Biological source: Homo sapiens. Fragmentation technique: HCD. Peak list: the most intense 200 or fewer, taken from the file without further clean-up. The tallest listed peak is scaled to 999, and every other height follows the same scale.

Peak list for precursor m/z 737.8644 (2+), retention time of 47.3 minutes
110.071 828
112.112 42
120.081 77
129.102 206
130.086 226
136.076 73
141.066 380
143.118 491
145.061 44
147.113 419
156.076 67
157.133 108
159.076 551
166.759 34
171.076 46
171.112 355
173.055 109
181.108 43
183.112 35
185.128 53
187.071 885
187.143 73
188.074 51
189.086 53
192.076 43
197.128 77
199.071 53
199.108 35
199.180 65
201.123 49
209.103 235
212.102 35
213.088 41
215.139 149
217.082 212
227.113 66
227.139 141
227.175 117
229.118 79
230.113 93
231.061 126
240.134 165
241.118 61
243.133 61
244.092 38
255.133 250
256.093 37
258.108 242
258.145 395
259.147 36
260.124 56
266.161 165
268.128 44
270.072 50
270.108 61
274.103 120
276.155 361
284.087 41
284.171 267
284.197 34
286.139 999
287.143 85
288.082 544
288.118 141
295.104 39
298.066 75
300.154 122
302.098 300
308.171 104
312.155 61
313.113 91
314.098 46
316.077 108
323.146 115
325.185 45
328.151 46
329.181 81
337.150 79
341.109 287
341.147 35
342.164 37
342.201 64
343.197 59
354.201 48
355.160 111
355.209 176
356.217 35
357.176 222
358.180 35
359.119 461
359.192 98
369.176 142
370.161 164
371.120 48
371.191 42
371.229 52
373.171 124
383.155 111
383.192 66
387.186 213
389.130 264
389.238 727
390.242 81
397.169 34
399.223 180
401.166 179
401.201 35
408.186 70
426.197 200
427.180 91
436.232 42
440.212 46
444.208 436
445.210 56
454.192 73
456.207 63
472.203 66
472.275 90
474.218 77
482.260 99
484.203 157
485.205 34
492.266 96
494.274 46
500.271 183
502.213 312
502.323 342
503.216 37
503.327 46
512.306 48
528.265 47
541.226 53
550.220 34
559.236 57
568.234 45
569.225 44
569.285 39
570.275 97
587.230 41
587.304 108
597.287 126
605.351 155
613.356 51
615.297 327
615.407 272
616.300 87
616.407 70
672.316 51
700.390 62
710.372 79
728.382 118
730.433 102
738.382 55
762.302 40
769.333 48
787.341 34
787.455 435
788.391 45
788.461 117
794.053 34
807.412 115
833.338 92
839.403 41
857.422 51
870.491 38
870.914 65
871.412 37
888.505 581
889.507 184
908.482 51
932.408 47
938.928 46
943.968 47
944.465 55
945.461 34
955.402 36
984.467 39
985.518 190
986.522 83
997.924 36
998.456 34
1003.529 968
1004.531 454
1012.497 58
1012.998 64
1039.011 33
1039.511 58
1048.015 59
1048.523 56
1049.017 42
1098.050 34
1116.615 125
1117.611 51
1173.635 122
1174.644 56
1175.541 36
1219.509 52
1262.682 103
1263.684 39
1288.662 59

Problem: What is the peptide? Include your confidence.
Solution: ADDGLDTGDLLLQ(+0.98)K (secure)

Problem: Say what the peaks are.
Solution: 147.113 -> y1 | 276.155 -> y2 | 389.238 -> y3 | 502.323 -> y4 | 615.407 -> y5 | 730.433 -> y6 | 787.455 -> y7 | 888.505 -> y8 | 1003.529 -> y9 | 1116.615 -> y10 | 1173.635 -> y11 | 1288.662 -> y12 | 187.071 -> b2 | 302.098 -> b3 | 359.119 -> b4 | 472.203 -> b5 | 587.230 -> b6 | 129.102 -> y1-H2O | 130.086 -> y1-NH3 | 258.145 -> y2-H2O | 371.229 -> y3-H2O | 870.491 -> y8-H2O | 985.518 -> y9-H2O | 284.087 -> b3-H2O | 341.109 -> b4-H2O | 454.192 -> b5-H2O | 569.225 -> b6-H2O | 955.402 -> b10-H2O | 159.076 -> a2 | 274.103 -> a3 | 444.208 -> a5 | 559.236 -> a6 | 286.139 -> int. DGL | 288.082 -> int. DDG | 342.201 -> int. DLL | 356.217 -> int. LLQ(+0.98) | 387.186 -> int. GLDT | 389.130 -> int. DTGD | 399.223 -> int. GDLL | 401.166 -> int. DDGL | 188.074 -> b2 iso1 | 259.147 -> y2-H2O iso1 | 287.143 -> int. DGL iso1 | 390.242 -> y3 iso1 | 445.210 -> a5 iso1 | 503.327 -> y4 iso1 | 616.407 -> y5 iso1 | 788.461 -> y7 iso1 | 889.507 -> y8 iso1 | 986.522 -> y9-H2O iso1 | 1004.531 -> y9 iso1 | 1117.611 -> y10 iso1 | 1174.644 -> y11 iso1

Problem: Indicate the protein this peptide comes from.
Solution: Cytosolic 10-formyltetrahydrofolate dehydrogenase (ALDH1L1, O75891), residues 137 to 150.